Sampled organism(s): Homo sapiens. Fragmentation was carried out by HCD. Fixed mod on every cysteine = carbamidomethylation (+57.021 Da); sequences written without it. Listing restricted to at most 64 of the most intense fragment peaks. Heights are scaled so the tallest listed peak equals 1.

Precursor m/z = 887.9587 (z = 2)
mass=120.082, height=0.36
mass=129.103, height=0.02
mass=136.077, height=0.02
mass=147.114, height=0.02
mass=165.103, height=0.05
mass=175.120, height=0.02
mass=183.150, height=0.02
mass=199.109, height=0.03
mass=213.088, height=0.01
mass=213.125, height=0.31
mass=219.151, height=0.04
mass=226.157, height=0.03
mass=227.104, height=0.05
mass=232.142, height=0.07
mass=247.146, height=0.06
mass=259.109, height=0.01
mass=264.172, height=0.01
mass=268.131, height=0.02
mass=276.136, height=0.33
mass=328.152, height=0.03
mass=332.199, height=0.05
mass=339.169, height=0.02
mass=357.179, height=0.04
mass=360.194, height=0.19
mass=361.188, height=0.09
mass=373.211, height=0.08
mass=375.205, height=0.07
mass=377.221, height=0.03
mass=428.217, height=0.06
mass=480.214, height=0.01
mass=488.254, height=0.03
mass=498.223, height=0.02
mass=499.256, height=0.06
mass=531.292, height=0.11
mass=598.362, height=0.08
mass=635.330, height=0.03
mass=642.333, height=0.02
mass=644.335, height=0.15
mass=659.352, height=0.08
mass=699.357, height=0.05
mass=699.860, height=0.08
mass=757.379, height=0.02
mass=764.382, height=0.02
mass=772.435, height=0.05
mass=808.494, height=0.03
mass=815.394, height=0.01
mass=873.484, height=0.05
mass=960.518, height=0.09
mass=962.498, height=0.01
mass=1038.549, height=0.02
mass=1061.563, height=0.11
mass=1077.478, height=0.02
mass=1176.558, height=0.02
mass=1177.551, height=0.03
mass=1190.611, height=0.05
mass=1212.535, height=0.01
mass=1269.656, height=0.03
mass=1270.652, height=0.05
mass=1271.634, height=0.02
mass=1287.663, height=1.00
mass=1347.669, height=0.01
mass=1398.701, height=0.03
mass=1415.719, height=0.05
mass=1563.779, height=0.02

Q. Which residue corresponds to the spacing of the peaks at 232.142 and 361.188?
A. The gap is 129.046, which matches glutamate (E), residue mass 129.043.

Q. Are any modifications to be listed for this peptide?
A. Yes. Modification list: acetylation on the N-terminus.

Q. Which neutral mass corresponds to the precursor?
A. Taking the proton mass 1.00728 off the m/z and then multiplying by 2 gives 1773.903 Da.

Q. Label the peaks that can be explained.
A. 175.120 [y1 +R], 232.142 [y2 +G], 361.188 [y3 +E], 531.292 [y5 +GL], 659.352 [y6 +Q], 772.435 [y7 +L], 873.484 [y8 +T], 960.518 [y9 +S], 1061.563 [y10 +T], 1190.611 [y11 +E], 1287.663 [y12 +P], 644.335 [y12^2], 1415.719 [y13 +Q], 213.125 [b2 +[+42.0106]-AV], 360.194 [b3 +F], 488.254 [b4 +Q], 815.394 [b7 +PET], 1269.656 [y12-18], 635.330 [y12-18^2], 1398.701 [y13-17], 699.357 [y13-18^2], 332.199 [a3], 199.109 [internal PE-28], 219.151 [internal VF-28], 227.104 [internal PE], 247.146 [internal VF], 276.136 [internal FQ], 328.152 [internal PET], 357.179 [internal GLEG], 375.205 [internal VFQ], 428.217 [internal QGLE], 120.082 [immonium F], 1270.652 [y12-18 isotope]

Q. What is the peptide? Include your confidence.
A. [+42.0106]-AVFQPETSTLQGLEGR
Conf.: secure
Alternatives: none in contention

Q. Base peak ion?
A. m/z: 1287.663 | Ion: y12 | Description: the last 12 residues (PETSTLQGLEGR), charge 1+

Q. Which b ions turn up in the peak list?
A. b2, b3, b4 and b7.

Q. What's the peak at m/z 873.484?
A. At m/z 873.484 the ion is y8, which denotes the last 8 residues (TLQGLEGR), charge 1+.